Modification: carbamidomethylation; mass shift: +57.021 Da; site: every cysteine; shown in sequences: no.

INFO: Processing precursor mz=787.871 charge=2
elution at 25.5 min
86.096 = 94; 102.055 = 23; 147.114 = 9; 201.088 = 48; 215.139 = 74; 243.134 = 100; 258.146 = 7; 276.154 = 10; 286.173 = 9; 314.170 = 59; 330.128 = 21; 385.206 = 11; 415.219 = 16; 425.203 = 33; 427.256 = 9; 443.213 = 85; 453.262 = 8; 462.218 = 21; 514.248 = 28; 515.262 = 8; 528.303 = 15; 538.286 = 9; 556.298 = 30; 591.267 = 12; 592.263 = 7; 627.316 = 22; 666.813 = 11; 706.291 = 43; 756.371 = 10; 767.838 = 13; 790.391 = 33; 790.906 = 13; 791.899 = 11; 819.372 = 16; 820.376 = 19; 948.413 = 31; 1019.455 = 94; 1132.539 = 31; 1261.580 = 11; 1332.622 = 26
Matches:
  IEAEIAELDEGEEK (95%)
Modifications: none
Calculated monoisotopic mass: 1573.7359 Da
Bond coverage: 11 of 13
From protein: Ribosome-binding ATPase YchF (ychF, A0ABR6V7G6)
Observed mass: 1573.727 Da
Assignments:
147.114: y1
276.154: y2
462.218: y4
591.267: y5
706.291: y6
819.372: y7
948.413: y8
1019.455: y9
1132.539: y10
1261.580: y11
1332.622: y12
666.813: y12^2
243.134: b2
314.170: b3
443.213: b4
556.298: b5
756.371: b7
258.146: y2-H2O
425.203: b4-H2O
538.286: b5-H2O
215.139: a2
286.173: a3
415.219: a4
528.303: a5
201.088: internal EA
330.128: internal EAE
385.206: internal AEIA
427.256: internal IAEL
86.096: immonium L/I
102.055: immonium E

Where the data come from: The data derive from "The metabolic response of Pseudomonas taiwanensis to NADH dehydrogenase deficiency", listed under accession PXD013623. Material from Pseudomonas taiwanensis was analysed. The sample: strain: VLB120; material: cells. For digestion, trypsin was used. The experiment used 6550 iFunnel Q-TOF LC/MS as its mass spectrometer.